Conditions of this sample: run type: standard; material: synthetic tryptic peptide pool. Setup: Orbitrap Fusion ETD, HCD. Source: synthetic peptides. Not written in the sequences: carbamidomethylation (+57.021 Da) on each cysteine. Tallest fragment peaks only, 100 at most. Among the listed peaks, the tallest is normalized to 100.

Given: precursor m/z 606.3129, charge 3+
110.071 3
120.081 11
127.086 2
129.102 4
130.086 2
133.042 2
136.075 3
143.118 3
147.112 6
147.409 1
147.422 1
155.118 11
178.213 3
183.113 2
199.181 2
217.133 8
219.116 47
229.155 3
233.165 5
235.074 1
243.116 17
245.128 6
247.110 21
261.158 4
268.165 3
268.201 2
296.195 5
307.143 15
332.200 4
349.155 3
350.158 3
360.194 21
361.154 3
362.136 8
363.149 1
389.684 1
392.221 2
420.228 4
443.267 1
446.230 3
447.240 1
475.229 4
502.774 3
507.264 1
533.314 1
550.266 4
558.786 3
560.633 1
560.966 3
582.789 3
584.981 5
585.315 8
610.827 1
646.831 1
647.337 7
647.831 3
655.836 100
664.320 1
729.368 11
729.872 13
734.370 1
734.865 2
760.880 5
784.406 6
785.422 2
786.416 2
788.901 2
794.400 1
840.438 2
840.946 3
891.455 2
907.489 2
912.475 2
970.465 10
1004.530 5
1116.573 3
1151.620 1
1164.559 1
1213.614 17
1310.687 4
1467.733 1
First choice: M[Oxidation]VIFPPGFQHNLLCK [firm, 99%]
Mass error: +0.2 ppm
Intensity explained: 72%
Backbone bonds with an ion: 11 of 14
Measured neutral mass: 1815.917 Da
Identified fragments: 110.071 is immonium H | 120.081 is immonium F | 129.102 is y1-H2O | 130.086 is y1-NH3 | 133.042 is immonium C(cam) | 147.112 is y1 | 183.113 is b2-CH4SO | 217.133 is int FP-CO | 219.116 is a2 | 233.165 is int IF-CO | 245.128 is int FP | 247.110 is b2 | 261.158 is int IF | 296.195 is b3-CH4SO | 307.143 is y2 | 332.200 is a3 | 360.194 is b3 | 420.228 is y3 | 443.267 is b4-CH4SO | 507.264 is b4 | 533.314 is y4 | 550.266 is y9-NH3++ | 558.786 is y9++ | 584.981 is p-CH4SO+++ | 585.315 is p-CH4SO+++ iso1 | 655.836 is y11++ | 664.320 is int PPGFQH | 729.368 is y12++ | 729.872 is y12++ iso1 | 784.406 is y6 | 785.422 is y6 iso1 | 786.416 is y6 iso2 | 912.475 is y7 | 1116.573 is y9 | 1213.614 is y10 | 1310.687 is y11